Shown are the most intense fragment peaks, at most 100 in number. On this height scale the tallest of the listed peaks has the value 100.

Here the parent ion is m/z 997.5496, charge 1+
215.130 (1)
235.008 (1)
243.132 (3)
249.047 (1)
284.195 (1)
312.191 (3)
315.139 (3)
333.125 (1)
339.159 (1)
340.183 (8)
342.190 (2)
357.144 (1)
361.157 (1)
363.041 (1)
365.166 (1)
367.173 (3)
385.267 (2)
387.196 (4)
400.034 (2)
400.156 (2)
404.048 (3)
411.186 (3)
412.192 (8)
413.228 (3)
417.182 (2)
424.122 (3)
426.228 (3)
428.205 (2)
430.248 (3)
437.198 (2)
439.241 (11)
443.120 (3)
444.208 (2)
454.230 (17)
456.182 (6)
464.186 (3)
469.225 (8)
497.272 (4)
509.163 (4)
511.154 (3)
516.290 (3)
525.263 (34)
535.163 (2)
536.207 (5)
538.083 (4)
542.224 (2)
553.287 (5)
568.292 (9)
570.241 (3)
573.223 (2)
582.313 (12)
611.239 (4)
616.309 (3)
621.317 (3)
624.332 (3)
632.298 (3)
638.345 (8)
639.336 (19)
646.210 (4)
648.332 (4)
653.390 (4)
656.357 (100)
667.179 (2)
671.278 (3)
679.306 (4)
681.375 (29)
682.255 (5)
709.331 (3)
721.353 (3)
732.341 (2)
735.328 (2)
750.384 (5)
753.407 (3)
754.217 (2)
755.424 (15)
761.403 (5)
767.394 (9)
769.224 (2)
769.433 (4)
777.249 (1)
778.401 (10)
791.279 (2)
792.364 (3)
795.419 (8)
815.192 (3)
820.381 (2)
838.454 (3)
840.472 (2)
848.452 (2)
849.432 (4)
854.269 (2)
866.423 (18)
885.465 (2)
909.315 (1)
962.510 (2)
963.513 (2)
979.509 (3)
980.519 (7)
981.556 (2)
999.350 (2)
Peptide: LEVPEINAL
Conf.: 99%
Elemental formula: C45H76N10O15; Intensity explained: 49%; From protein: THO complex subunit 6 (THOC6, Q86W42); Residues: 124-132; Measured neutral mass: 996.542 Da
Peak assignments: 243.132 b2, 340.183 internal PEI, 428.205 internal EINA, 454.230 internal PEIN, 525.263 internal PEINA, 568.292 b5, 638.345 y6-H2O, 639.336 y6-NH3, 653.390 a6, 656.357 y6, 681.375 b6, 755.424 y7, 795.419 b7, 848.452 b8-H2O, 849.432 b8-NH3, 980.519 precursor-NH3

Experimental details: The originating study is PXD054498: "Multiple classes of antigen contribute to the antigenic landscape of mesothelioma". Sample species: Homo sapiens. Sample details: material: pleural effusion cells; clinical group: epithelioid malignant pleural mesothelioma; extract: HLA class I peptides (W6/32 immunoprecipitation). The peptides under study were measured in the absence of a protease digestion step. Data were collected on Bruker Daltonics timsTOF series.